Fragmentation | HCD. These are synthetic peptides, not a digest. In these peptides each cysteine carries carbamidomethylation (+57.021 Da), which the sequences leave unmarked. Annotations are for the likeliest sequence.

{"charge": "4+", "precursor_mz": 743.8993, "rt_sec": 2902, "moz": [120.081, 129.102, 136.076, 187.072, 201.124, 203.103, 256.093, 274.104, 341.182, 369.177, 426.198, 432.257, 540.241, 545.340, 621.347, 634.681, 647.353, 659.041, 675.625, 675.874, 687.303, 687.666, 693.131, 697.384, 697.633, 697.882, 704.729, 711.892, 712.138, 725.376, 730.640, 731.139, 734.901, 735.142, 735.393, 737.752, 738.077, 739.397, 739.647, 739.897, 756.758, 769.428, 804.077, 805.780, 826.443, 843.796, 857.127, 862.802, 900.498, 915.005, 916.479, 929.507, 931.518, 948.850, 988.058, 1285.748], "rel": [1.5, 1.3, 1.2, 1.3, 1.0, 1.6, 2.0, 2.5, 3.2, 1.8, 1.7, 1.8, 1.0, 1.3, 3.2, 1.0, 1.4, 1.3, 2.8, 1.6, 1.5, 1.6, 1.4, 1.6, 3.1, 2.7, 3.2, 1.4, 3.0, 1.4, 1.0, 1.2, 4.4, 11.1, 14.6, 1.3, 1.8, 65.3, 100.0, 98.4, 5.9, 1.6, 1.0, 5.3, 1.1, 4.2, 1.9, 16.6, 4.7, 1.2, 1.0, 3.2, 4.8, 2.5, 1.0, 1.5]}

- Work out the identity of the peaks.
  [(739.647, "parent-NH3++++"), (739.897, "parent-NH3++++ M+1"), (739.397, "parent-H2O++++"), (862.802, "y24+++"), (735.393, "b21+++"), (756.758, "y21+++"), (805.780, "y22+++"), (931.518, "y17++"), (900.498, "y25+++"), (843.796, "y23+++"), (704.729, "y19+++"), (621.347, "y17+++"), (929.507, "y26+++"), (697.633, "y26++++ M+1"), (675.625, "y25++++"), (697.882, "y26++++ M+2"), (274.104, "b3+"), (256.093, "b3-H2O+"), (369.177, "b4-H2O+"), (432.257, "y4+"), (426.198, "b5-H2O+"), (675.874, "y25++++ M+1"), (769.428, "y7+"), (697.384, "y26++++"), (120.081, "F immonium"), (737.752, "y20+++"), (187.072, "b2+"), (659.041, "y18+++"), (545.340, "y5+"), (540.241, "b6-H2O+"), (201.124, "int. SL"), (988.058, "y18++")]

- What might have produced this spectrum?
  EGSLGNFGVHLPNLDQLKLNGSHLGSLR
Conf.: high